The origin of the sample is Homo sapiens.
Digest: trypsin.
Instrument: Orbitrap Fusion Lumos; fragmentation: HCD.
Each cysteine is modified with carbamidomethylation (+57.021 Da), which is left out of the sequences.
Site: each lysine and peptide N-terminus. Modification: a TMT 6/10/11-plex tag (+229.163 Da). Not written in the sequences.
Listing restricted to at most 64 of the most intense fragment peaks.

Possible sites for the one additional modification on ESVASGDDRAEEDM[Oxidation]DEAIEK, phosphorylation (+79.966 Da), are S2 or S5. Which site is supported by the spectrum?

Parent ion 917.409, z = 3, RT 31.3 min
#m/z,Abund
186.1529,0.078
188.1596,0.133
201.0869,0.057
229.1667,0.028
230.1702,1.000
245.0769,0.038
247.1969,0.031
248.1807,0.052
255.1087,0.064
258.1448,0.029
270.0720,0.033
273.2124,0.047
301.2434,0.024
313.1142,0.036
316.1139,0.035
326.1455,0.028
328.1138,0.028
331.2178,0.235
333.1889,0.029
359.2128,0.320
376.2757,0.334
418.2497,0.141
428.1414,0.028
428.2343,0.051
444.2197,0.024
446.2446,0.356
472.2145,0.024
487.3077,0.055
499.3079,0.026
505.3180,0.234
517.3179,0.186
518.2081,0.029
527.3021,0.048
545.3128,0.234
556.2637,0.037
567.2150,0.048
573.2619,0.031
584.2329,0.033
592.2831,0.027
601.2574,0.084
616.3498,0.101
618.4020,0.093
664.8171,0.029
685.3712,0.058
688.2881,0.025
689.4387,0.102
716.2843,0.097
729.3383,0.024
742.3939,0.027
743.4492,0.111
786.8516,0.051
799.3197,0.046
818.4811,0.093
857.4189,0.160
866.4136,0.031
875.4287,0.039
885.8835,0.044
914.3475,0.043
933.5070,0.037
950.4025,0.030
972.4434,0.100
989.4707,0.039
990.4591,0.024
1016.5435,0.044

b(2) at 446.2446, b(3) at 545.3128 and b(4) at 616.3498 will fit S5 but will not fit S2. Assigned site S5: ESVAS[Phospho]GDDRAEEDM[Oxidation]DEAIEK.

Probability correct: 99%
Fragment annotation: intact tag 230.1702; b(2) 446.2446; y(1) 376.2757; b(1) 359.2128; a(1) 331.2178; b(3) 545.3128; y(2) 505.3180; a(3) 517.3179; b(7)-98 857.4189; a(2) 418.2497; y(4) 689.4387; b(4) 616.3498; b(8)-98 972.4434; y(3) 618.4020; y(5) 818.4811; b(5)-98 685.3712; int. AE 201.0869; y(2)-18 487.3077; b(13)-98(2+) 786.8516; b(2)-18 428.2343; b(3)-18 527.3021; y(7)-64 1016.5435; int. ED 245.0769; y(6) 933.5070; int. DEA 316.1139; int. SVA 258.1448; b(11)-98(2+) 664.8171; b(6)-98 742.3939; int. DRAE 472.2145; b(12)-98(2+) 729.3383